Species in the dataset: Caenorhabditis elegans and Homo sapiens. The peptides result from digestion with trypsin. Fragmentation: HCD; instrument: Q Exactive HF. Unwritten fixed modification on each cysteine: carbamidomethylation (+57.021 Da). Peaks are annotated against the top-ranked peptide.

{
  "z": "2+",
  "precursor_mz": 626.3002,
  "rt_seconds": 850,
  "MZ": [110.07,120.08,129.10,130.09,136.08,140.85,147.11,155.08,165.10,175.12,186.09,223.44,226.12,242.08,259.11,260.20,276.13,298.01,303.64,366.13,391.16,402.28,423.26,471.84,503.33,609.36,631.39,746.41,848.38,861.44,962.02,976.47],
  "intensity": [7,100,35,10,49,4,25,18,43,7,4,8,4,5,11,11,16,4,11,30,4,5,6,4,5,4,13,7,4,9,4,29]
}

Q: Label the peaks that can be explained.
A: 120.08 = Imm-F, 129.10 = y1-18, 130.09 = y1-17, 147.11 = y1, 259.11 = b2-17, 276.13 = b2, 391.16 = b3, 402.28 = y3, 503.33 = y4, 631.39 = y5, 746.41 = y6, 861.44 = y7, 976.47 = y8

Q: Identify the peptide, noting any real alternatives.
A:
1. FQDDDQTRVK - 99%